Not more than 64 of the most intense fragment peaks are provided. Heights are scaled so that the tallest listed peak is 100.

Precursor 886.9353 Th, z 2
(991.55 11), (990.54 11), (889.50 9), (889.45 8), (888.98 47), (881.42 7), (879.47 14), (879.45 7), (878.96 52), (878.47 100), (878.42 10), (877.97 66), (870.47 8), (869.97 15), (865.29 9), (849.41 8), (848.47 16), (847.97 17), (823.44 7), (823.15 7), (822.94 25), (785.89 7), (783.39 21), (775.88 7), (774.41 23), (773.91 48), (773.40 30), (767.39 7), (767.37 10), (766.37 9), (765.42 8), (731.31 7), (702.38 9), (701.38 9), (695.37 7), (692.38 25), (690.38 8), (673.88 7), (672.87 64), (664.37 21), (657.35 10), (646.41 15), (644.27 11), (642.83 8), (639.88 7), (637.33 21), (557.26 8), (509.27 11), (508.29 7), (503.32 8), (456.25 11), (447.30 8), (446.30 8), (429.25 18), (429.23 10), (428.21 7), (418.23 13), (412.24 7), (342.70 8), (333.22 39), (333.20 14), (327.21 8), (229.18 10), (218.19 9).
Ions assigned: 218.19 = y_2, 333.22 = y_3, 446.30 = y_4, 646.41 = y_6, 889.50 = y_8, 990.54 = y_9, 672.87 = y_12^2, 701.38 = y_13^2, 773.40 = y_15^2, 822.94 = y_16^2, 429.25 = b_5, 783.39 = b_8, 428.21 = y_4-H2O, 412.24 = b_5-NH3, 508.29 = b_6-H2O, 509.27 = b_6-NH3, 637.33 = b_7-NH3, 765.42 = b_8-H2O, 766.37 = b_8-NH3, 877.97 = p-H2O^2
Peptide: QVGSGPQETNESLIDAK
How sure: 99%
Molecular formula: C73H121N21O30 | Intensity explained: 37% | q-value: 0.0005 | Protein match: Diphosphomevalonate decarboxylase (MVD1, P32377) | Position in protein: 374-390 | Measured neutral mass: 1771.856 Da | Cleavage: one end was not made by the enzyme | Stretches of unproven order: G3-S4, P6-E8, N10-E11, S12-L13, A16-K17

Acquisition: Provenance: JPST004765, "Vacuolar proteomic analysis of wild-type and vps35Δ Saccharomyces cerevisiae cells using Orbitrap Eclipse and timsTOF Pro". The analysed material came from Saccharomyces cerevisiae. Experimental condition: strain: BY4741; material: isolated vacuoles; genotype: vps35 deletion; time: stationary phase. Peptides were produced with trypsin as the protease. Fragment tolerance: 0.5 m/z.